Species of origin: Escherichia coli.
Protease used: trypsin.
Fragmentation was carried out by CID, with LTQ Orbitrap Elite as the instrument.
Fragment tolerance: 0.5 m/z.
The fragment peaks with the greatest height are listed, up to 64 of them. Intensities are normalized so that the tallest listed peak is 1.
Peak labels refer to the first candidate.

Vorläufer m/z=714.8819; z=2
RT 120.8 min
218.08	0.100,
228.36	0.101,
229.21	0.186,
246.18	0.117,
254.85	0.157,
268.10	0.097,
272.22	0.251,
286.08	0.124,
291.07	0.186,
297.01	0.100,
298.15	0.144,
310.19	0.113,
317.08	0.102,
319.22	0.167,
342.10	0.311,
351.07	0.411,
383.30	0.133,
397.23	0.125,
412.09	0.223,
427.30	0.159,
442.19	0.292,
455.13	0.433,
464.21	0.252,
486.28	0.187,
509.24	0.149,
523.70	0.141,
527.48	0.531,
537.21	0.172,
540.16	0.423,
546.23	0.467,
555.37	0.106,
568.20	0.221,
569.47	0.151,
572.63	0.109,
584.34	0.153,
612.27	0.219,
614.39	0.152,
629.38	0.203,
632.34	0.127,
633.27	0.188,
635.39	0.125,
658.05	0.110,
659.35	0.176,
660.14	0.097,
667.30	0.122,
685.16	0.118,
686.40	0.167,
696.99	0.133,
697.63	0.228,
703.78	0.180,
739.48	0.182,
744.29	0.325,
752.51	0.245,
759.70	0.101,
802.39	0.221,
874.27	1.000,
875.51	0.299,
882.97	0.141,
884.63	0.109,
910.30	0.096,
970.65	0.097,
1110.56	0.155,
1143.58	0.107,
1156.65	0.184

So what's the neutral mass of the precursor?
1427.749 Da, the result of (m/z minus 1.00728) times 2.

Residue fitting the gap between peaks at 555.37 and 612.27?
Between the peaks lies a gap of 56.90, matching glycine (G), for which the residue mass is 57.02.

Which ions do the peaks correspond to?
218.08 y2 +AK | 319.22 y3 +T | 546.23 y5 +NI | 659.35 y6 +L | 874.27 y9 +GSA | 442.19 b4 | 555.37 b5 +I | 612.27 b6 +G | 1110.56 b11 | 537.21 b5-H2O | 584.34 a6

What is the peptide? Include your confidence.
  (-17.03)-QAVC(+57.02)IGSALNITAK: confident

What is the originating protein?
Outer membrane lipoprotein RcsF (rcsF, P69411), residues 121 to 134.

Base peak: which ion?
Ion y9 is the peak at m/z 874.27: the last 9 residues (GSALNITAK), charge 1+.